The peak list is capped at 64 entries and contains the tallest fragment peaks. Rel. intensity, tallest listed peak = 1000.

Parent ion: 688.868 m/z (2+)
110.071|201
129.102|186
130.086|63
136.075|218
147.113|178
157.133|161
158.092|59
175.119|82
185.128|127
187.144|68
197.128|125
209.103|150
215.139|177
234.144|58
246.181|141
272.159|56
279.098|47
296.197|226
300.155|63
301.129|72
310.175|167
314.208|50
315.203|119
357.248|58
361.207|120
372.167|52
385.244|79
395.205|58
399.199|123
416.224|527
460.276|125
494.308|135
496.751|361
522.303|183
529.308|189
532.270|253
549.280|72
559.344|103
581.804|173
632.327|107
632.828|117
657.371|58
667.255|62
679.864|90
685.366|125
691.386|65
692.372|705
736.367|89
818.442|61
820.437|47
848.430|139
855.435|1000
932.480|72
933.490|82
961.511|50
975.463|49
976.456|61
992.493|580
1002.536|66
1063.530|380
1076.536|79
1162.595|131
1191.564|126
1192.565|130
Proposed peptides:
1. LTVAHYYIPSGR, 0.99
Formula: C64H97N17O17; Calculated monoisotopic mass: 1375.7248 Da; Intensity explained: 73%; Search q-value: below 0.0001; Neutral mass: 1375.721 Da
Ions assigned:
110.071: immonium H
136.075: immonium Y
158.092: y1-NH3
175.119: y1
187.144: a2
197.128: b2-H2O
209.103: internal AH
215.139: b2
272.159: internal TVA
296.197: b3-H2O
301.129: internal HY
314.208: b3
357.248: a4
372.167: internal AHY
385.244: b4
399.199: y4-NH3
416.224: y4
494.308: a5
496.751: y8++
522.303: b5
529.308: y5
532.270: y9++
581.804: y10++
632.327: y11++
632.828: y11++ 13C
657.371: a6
679.864: parent-H2O++
685.366: b6
692.372: y6
820.437: a7
848.430: b7
855.435: y7
961.511: b8
975.463: y8-NH3
992.493: y8
1063.530: y9
1162.595: y10

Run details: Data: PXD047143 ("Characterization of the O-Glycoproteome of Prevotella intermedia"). Derived from Prevotella intermedia ATCC 25611 = DSM 20706. The sample: strain: ATCC 25611. The digest was prepared with trypsin. Acquisition instrument: Orbitrap Fusion Lumos.